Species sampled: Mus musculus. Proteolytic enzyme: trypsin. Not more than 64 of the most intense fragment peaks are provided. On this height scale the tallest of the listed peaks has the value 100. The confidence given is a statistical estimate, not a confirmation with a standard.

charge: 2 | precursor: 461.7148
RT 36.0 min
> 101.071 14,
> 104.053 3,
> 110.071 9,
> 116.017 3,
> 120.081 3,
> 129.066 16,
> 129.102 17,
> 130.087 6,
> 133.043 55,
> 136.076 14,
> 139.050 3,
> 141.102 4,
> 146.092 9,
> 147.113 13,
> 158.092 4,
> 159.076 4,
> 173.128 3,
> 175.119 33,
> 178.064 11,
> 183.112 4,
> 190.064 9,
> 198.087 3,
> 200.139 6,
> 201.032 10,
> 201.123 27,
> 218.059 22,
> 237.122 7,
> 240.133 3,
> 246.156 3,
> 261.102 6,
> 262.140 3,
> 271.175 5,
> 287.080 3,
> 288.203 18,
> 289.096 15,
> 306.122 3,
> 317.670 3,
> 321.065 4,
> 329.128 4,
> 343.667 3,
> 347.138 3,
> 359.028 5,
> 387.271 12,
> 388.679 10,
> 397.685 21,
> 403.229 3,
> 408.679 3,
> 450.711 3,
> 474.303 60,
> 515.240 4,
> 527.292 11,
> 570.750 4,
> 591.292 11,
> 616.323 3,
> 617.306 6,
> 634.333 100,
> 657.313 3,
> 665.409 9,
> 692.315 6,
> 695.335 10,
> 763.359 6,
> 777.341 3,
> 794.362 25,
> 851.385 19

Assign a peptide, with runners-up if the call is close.
AGC[Carbamidomethyl]C[Carbamidomethyl]SVLR, 0.99

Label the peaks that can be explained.
y1 = 175.119, y2 = 288.203, y3 = 387.271, y4 = 474.303, y5 = 634.333, y5^2+ = 317.670, y6 = 794.362, y6^2+ = 397.685, y7 = 851.385, b2 = 129.066, b3 = 289.096, y1-NH3 = 158.092, y2-NH3 = 271.175, y5-H2O = 616.323, y5-NH3 = 617.306, y6-NH3 = 777.341, y6-H2O^2+ = 388.679, a2 = 101.071, a3 = 261.102, internal-GC[Carbamidomethyl]-CO = 190.064, internal-GC[Carbamidomethyl] = 218.059, internal-C[Carbamidomethyl]C[Carbamidomethyl] = 321.065, internal-C[Carbamidomethyl]SV-H2O = 329.128, internal-C[Carbamidomethyl]SV = 347.138, imm C(cam) = 133.043

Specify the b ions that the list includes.
b2 and b3.

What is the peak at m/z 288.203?
Ion: y2. m/z: 288.203. Corresponds to the last 2 residues (LR), charge 1+.